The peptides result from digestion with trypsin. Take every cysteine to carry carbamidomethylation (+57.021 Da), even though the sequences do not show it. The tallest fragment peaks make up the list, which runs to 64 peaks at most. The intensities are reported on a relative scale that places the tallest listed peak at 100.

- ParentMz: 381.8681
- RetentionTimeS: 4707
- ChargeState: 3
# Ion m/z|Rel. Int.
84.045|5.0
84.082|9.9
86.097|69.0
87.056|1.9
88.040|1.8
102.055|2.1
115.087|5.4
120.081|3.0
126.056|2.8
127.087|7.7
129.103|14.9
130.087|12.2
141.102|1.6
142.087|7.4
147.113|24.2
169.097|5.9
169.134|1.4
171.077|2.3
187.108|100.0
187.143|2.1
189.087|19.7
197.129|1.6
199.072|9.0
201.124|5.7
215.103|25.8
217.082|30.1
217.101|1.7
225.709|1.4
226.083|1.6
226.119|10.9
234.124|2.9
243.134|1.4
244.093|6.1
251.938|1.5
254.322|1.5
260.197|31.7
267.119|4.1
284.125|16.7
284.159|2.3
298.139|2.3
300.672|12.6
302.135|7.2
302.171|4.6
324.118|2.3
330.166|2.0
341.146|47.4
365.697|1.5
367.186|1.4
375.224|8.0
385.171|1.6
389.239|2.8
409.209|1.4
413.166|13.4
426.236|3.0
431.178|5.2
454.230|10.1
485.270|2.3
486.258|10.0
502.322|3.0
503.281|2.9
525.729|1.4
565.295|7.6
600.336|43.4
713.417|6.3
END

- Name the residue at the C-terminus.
  K, that is, lysine.

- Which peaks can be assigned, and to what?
  y1	147.113
y2	260.197
y3	375.224
y4	503.281
y5	600.336
y5++	300.672
y6	713.417
b2	215.103
b3	302.135
b4	431.178
y1-H2O	129.103
y1-NH3	130.087
y4-H2O	485.270
y4-NH3	486.258
b3-H2O	284.125
b4-H2O	413.166
a1	88.040
a2	187.108
SE-CO internal	189.087
SE-H2O internal	199.072
SE internal	217.082
PQ internal	226.119
EI internal	243.134
QD internal	244.093
SEI internal	330.166
PQD internal	341.146
IPQD internal	454.230
immonium E-H2O	84.045
immonium K-NH3	84.082
immonium L/I	86.097
immonium E	102.055

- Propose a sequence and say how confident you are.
  DVSEIPQDIK (confident)

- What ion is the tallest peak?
  Identity of m/z 187.108: a2 - the first 2 residues (DV), charge 1+, minus CO.

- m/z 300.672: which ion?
  What appears at m/z 300.672 is y5++, namely the last 5 residues (PQDIK), charge 2+.

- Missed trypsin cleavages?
  Missed sites: 0.